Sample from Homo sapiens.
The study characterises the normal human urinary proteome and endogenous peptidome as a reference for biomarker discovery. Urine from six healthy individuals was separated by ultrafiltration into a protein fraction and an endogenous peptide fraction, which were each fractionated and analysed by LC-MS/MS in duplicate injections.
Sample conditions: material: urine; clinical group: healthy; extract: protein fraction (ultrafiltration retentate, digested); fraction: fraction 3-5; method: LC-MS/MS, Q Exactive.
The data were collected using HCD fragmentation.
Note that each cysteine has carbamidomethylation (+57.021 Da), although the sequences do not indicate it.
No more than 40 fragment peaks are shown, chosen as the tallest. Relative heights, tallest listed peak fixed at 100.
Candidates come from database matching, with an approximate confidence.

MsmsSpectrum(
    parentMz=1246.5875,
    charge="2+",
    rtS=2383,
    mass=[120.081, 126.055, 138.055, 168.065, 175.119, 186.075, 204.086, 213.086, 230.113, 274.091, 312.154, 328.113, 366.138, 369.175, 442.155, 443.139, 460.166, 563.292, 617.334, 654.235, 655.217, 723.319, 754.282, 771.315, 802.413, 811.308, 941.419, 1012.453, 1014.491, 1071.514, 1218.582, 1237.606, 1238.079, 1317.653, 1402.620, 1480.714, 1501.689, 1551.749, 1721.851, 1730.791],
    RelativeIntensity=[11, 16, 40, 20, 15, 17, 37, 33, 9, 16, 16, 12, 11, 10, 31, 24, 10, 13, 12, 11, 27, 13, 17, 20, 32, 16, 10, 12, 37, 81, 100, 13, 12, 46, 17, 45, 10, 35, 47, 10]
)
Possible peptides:
  QTDDPDVGLAYVFGPDANSGQVAR, probability 0.99
Modified residues: none; Chemical formula: C107H162N30O39; Protein: Collagen alpha-1(XVIII) chain (COL18A1, P39060); Residues: 473-496; Neutral mass: 2491.160 Da
Fragment annotation:
1218.582 y12+
1071.514 y11+
1721.851 y17+
1317.653 y13+
1480.714 y14+
1014.491 y10+
1551.749 y15+
213.086 b2-NH3+
802.413 y8+
442.155 b4-H2O+
655.217 b6-NH3+
443.139 b4-NH3+
771.315 b7+
754.282 b7-NH3+
312.154 int. PDV
811.308 b8-NH3+
175.119 y1+
1012.453 b10+
1238.079 p-NH3++
328.113 b3-NH3+
617.334 y6+
120.081 F immonium
654.235 b6-H2O+
369.175 int. PDVG
460.166 b4+
941.419 b9+
230.113 b2+